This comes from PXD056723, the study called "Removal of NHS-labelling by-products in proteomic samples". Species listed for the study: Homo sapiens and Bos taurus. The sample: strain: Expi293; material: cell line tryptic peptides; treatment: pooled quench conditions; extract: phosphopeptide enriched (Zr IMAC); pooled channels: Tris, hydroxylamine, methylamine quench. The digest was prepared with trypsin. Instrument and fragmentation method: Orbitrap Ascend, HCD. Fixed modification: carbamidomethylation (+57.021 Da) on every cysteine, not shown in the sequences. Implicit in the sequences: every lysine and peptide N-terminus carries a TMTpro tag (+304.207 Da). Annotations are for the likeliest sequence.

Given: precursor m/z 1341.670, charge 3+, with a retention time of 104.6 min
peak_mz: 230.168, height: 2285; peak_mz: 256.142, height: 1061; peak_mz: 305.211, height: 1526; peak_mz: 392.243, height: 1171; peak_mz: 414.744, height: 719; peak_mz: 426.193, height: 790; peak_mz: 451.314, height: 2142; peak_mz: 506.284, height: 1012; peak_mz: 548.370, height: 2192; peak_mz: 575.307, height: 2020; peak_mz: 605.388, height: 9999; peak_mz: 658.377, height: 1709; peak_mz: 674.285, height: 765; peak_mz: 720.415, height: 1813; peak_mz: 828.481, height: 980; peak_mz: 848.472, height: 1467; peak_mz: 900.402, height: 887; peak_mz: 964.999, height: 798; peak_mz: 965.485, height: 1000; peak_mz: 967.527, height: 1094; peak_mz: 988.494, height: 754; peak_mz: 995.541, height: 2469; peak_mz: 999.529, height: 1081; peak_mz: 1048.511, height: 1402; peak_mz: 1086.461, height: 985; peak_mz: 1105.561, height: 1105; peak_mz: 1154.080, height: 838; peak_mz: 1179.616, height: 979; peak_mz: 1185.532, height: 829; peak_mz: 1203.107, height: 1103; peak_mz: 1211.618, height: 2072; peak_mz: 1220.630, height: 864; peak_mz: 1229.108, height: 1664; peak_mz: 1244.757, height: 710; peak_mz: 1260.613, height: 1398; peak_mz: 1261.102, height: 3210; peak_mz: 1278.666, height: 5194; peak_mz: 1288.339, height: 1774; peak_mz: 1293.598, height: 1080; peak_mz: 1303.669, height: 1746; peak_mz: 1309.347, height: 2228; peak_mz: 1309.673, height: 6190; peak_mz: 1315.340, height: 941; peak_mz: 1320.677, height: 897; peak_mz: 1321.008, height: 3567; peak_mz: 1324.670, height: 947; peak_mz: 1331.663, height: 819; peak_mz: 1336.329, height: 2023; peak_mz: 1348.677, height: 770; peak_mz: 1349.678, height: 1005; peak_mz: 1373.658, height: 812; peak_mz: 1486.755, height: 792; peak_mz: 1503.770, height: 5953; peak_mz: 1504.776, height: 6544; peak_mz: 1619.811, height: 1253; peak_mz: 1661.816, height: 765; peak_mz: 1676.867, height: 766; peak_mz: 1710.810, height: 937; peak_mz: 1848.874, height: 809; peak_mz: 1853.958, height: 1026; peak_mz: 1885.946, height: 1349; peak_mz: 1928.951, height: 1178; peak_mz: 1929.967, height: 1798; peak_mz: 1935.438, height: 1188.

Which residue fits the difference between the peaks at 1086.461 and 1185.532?
That is a gap of 99.071, so it matches valine (V) (residue mass 99.068).

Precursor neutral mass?
The calculation (m/z − 1.00728) × 3 returns 4021.988 Da.

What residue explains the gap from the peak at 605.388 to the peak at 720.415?
Gap of 115.027 observed, consistent with residue mass 115.027 for aspartate (D).

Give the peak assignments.
451.314 (y1), 548.370 (y2), 605.388 (y3), 720.415 (y4), 848.472 (y5), 995.541 (y6), 1278.666 (y8), 1503.770 (y10), 1928.951 (y14), 964.999 (y14(2+)), 392.243 (b1), 506.284 (b2), 900.402 (b6), 1086.461 (b8), 1185.532 (b9), 1203.107 (b18(2+)), 1260.613 (b19(2+)), 1486.755 (y10-NH3), 575.307 (b3-H3PO4), 988.494 (b8-H3PO4), 1211.618 (b19-H3PO4(2+)), 426.193 (PNVD internal), 674.285 (PWFQD internal), 305.211 (tag ion), 1504.776 (y10+i), 1929.967 (y14+i)

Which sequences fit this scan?
SNS[+79.9663]GLGGEVSGVM[+15.9949]SKPNVDPQPWFQDGPK
Reliability: confident
Lower-ranked matches: none close

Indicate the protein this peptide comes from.
LIM domain-containing protein 1 (LIMD1, Q9UGP4, Homo sapiens), residues 314 to 342.